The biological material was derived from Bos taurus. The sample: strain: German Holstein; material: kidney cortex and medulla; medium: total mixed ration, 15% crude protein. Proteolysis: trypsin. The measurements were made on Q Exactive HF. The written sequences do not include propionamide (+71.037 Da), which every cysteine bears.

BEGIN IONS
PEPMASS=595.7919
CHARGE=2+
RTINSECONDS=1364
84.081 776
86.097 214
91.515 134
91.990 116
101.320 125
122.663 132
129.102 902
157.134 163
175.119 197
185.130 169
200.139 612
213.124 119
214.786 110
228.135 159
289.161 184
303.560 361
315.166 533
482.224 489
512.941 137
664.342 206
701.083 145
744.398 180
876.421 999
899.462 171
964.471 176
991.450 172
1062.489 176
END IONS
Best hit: KADPDFVENR
Certainty: 0.99
Molecular formula: C51H79N15O18 | Monoisotopic mass: 1189.5728 Da | Intensity explained: 49% | Bonds covered: 6 of 9 | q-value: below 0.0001 | Neutral mass: 1189.569 Da | Stretches of unproven order: P4-D5, F6-E8
Marked peaks: 84.081: imm K-NH3; 175.119: y1; 200.139: b2; 289.161: y2; 315.166: b3; 664.342: y5; 876.421: y7; 991.450: y8; 1062.489: y9